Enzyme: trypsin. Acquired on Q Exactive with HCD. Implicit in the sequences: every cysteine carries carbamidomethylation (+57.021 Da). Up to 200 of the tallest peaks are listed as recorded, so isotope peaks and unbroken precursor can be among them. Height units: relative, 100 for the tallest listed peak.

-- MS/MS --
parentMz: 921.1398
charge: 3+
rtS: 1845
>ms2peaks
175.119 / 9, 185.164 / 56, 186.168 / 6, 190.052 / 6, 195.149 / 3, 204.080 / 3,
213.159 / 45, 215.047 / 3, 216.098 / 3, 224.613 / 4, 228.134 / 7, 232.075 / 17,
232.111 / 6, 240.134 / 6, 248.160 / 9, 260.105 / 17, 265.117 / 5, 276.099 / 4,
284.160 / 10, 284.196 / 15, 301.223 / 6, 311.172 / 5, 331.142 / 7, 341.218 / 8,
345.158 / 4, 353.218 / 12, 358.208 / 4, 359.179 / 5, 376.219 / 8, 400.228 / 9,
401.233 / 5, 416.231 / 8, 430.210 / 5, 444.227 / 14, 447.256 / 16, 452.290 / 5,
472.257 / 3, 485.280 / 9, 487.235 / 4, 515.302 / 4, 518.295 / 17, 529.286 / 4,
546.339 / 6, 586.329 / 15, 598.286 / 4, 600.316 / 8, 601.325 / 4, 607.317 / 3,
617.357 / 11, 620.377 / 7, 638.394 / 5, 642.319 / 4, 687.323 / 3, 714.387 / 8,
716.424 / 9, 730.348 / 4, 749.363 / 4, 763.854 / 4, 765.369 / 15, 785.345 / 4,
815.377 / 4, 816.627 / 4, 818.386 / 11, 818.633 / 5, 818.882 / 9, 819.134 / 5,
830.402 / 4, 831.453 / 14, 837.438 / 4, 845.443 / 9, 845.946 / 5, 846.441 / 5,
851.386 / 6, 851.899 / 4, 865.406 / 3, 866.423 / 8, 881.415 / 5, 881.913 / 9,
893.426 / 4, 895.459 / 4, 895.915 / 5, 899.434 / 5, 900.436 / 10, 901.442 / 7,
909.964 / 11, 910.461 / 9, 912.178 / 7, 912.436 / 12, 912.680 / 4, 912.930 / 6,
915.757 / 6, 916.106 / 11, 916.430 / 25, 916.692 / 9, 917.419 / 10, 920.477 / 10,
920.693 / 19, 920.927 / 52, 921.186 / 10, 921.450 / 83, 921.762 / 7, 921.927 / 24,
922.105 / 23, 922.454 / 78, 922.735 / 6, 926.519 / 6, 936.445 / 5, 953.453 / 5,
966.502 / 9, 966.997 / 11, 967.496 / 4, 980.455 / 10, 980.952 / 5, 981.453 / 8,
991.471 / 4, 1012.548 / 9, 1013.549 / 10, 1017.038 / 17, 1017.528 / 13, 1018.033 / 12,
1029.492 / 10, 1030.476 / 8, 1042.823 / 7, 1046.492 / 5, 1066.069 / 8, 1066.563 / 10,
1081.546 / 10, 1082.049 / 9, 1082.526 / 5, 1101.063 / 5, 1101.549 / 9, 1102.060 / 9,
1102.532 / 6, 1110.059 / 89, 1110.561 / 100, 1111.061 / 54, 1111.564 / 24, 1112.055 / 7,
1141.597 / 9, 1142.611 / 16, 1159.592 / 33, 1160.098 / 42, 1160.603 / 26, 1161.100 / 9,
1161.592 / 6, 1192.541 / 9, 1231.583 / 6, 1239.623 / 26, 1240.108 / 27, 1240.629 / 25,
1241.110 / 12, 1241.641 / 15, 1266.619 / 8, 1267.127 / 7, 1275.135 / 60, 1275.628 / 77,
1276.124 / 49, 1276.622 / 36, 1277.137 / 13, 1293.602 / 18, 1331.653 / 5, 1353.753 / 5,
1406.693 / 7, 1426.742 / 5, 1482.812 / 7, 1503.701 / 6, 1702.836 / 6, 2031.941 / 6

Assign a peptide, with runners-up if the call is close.
VIACVGETLEQRESGSTIDVVAAQTK
Match confidence: 0.99

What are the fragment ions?
y2+ at 248.16, y3+ at 376.22, y4+ at 447.26, y5+ at 518.30, y6+ at 617.36, y7+ at 716.42, y8+ at 831.45, y8++ at 416.23, y16++ at 845.44, y17++ at 909.96, y18++ at 966.50, y19++ at 1017.04, y20++ at 1081.55, y21++ at 1110.06, y22++ at 1159.59, y23++ at 1239.62, y24++ at 1275.14, y25++ at 1331.65, b2+ at 213.16, b3+ at 284.20, b4+ at 444.23, b6+ at 600.32, b8+ at 830.40, y3-H2O+ at 358.21, y9-H2O+ at 926.52, y21-H2O++ at 1101.06, y21-NH3++ at 1101.55, y24-NH3++ at 1266.62, b2-H2O+ at 195.15, b17-H2O++ at 900.44, a2+ at 185.16, internal-AC-CO at 204.08, internal-AC at 232.08, internal-CV-CO at 232.11, internal-CV at 260.11, internal-ACV at 331.14, internal-VVAA at 341.22, internal-IAC at 345.16, a2+ isotope at 186.17, y16++ isotope at 845.95, y16++ 2nd isotope at 846.44, y17++ isotope at 910.46, y18++ isotope at 967.00, y18++ 2nd isotope at 967.50, y20++ isotope at 1082.05, y21-NH3++ isotope at 1102.06, y21++ isotope at 1110.56, y21++ 2nd isotope at 1111.06, y21++ 3rd isotope at 1111.56, y22++ isotope at 1160.10, y22++ 2nd isotope at 1160.60, y22++ 3rd isotope at 1161.10, y24-NH3++ isotope at 1267.13, y24++ isotope at 1275.63, y24++ 2nd isotope at 1276.12, y24++ 3rd isotope at 1276.62

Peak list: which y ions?
y2, y3, y4, y5, y6, y7, y8, y16, y17, y18, y19, y20, y21, y22, y23, y24 and y25.